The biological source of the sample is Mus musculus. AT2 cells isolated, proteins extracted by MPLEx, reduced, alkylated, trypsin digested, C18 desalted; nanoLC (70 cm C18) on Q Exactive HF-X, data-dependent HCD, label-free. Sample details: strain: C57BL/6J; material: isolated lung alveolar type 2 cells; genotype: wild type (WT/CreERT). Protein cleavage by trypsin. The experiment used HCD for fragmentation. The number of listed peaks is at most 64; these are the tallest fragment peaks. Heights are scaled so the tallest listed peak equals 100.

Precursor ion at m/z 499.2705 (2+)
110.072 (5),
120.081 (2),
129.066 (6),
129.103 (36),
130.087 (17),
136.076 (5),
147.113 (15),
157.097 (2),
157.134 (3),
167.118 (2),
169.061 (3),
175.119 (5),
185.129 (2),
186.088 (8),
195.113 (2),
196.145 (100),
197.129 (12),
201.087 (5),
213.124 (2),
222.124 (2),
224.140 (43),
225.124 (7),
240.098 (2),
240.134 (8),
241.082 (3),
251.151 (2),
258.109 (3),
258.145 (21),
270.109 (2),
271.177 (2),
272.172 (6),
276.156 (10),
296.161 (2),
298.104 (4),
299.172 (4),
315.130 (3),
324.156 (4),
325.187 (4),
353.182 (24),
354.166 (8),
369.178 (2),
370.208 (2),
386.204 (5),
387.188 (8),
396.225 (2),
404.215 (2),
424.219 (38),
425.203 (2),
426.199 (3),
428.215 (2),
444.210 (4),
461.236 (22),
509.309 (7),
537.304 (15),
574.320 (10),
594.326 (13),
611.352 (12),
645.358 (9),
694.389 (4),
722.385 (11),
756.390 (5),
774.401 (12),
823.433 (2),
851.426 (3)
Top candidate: QLE[Dehydrated]ALGQEK
Assignment confidence: 0.65
Assigned peaks: y1 = 147.113 | y2 = 276.156 | y3 = 404.215 | y4 = 461.236 | y5 = 574.320 | y6 = 645.358 | y7 = 756.390 | b3 = 353.182 | b4 = 424.219 | b5 = 537.304 | b6 = 594.326 | b7 = 722.385 | b8 = 851.426 | y1-H2O = 129.103 | y1-NH3 = 130.087 | y2-H2O = 258.145 | y3-H2O = 386.204 | y3-NH3 = 387.188 | y4-NH3 = 444.210 | b2-H2O = 224.140 | b2-NH3 = 225.124 | a3 = 325.187 | a4 = 396.225 | a5 = 509.309 | a7 = 694.389 | a8 = 823.433 | internal AL-CO = 157.134 | internal AL = 185.129 | internal GQ = 186.088 | internal QE-H2O = 240.098 | internal QE = 258.109 | internal LE[Dehydrated]A = 296.161 | internal LGQ = 299.172 | internal GQE = 315.130 | internal ALGQ = 370.208 | internal LGQE = 428.215